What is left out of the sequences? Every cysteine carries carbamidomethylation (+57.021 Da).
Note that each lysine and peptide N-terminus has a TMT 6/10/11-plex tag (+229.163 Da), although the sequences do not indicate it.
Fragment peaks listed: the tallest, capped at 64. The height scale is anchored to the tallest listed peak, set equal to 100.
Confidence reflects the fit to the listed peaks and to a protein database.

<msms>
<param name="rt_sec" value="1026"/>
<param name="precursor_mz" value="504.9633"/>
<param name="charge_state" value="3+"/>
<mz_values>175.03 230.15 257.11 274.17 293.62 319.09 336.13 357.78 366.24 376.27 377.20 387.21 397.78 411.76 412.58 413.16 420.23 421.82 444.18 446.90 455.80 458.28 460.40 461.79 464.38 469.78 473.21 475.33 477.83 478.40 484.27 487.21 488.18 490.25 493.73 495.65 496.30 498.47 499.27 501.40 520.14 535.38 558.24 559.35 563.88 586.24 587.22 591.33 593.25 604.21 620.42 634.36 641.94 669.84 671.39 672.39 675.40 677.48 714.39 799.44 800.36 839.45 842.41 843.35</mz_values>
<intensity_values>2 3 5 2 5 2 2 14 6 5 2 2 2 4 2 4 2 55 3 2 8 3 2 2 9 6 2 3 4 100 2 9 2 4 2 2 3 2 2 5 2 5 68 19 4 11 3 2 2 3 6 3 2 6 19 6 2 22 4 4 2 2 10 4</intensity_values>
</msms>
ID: EVQQQLGGGIVR - almost certain, 99%
Mass error: +3.8 ppm | Share of listed intensity explained: 64% | Bond coverage: 9 of 11 | Protein: ATP synthase subunit beta (atpD, P0ABB6) | Protein positions: 42-53 | Species: Escherichia coli
Annotated peaks: y(1) 175.03 | y(2) 274.17 | b(4)++ 357.78 | b(5)++ 421.82 | y(4) 444.18 | b(2) 458.28 | y(9)++ 464.38 | b(6)++ 478.40 | y(5) 501.40 | y(6) or a(3) 558.24 | b(3) 586.24 | b(3) 13C 587.22 | y(7) 671.39 | y(7) 13C 672.39 | b(4) 714.39 | y(8) 799.44 | y(8) 13C 800.36 | b(5) 842.41 | b(5) 13C 843.35

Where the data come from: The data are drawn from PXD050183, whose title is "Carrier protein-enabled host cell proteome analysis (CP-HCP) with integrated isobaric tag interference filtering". Biological source: Escherichia coli. Sample details: strain: DH5-alpha; material: cell lysate digest; medium: LB broth. The digest was prepared with trypsin. Measured on Orbitrap Fusion (CID). Fragment tolerance: 0.5 m/z.